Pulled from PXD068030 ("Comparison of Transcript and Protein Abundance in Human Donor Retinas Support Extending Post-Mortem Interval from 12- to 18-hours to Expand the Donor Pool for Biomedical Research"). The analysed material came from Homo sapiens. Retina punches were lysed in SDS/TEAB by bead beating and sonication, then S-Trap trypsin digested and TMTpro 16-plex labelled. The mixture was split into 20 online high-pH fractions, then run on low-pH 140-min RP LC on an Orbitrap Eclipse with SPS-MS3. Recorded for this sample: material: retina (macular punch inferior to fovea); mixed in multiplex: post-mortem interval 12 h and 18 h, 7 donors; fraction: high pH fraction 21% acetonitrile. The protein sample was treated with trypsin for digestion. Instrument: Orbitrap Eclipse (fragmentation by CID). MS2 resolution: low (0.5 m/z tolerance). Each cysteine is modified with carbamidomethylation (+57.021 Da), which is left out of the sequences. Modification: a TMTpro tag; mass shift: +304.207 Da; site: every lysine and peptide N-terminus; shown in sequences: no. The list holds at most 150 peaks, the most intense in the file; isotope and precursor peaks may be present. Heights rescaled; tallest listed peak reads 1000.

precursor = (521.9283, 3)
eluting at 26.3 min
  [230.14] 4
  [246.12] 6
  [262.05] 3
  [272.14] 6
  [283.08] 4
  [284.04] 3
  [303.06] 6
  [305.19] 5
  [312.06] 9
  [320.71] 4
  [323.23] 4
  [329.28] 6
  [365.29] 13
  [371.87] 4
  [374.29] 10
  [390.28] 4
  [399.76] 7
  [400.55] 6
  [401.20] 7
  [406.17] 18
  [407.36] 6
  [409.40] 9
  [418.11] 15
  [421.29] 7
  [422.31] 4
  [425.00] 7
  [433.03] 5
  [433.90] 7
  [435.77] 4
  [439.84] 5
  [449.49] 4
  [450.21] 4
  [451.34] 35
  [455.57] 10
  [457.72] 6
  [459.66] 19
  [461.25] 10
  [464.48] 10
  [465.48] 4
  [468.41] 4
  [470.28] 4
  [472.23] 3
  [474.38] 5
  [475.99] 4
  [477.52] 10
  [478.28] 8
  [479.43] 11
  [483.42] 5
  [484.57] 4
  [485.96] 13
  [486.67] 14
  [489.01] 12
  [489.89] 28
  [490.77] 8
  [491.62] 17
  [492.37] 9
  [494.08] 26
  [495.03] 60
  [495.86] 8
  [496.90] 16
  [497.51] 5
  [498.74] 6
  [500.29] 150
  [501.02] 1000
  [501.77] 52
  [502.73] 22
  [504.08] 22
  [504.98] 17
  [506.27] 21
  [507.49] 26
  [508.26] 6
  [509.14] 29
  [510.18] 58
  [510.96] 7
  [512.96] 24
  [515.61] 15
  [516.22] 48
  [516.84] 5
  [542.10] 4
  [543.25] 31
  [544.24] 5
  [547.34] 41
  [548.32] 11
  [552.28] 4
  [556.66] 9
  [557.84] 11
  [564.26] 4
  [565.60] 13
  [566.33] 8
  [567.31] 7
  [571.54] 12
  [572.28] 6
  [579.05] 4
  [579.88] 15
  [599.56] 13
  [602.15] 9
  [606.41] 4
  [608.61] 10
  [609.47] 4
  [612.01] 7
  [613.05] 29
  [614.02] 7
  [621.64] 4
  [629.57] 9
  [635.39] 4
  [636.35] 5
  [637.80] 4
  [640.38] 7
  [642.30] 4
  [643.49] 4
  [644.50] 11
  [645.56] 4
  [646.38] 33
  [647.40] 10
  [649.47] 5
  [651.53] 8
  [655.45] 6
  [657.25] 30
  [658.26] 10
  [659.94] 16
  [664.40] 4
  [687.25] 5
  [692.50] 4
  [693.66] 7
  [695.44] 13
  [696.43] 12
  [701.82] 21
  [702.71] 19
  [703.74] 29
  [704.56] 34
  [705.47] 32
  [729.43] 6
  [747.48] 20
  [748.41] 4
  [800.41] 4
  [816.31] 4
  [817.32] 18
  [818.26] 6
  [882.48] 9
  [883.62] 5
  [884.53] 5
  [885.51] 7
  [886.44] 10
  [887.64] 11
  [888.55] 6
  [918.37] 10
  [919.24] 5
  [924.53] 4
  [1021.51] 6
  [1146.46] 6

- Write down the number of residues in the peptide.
  10 residues long.

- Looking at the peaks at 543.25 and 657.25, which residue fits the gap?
  The difference is 114.00, which corresponds to asparagine (N), residue mass 114.04.

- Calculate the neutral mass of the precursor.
  Using (m/z − 1.00728) × 3, the mass is 1562.763 Da.

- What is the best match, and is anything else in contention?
  - IEVTCNHCAR (very high)

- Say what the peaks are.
    501.02 y8-NH3++
  500.29 y8-H2O++
  547.34 b2
  646.38 b3
  543.25 y4
  657.25 y5
  509.14 y8++
  548.32 b2 isotope
  658.26 y5 isotope
  647.40 b3 isotope
  544.24 y4 isotope

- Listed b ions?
  b2 and b3.

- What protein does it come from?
  Zinc finger protein 687 (ZNF687, Q8N1G0), residues 559 to 568.

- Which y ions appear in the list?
  y4, y5 and y8.

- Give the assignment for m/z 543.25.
  Ion y4 is the peak at m/z 543.25: the last 4 residues (HCAR), charge 1+.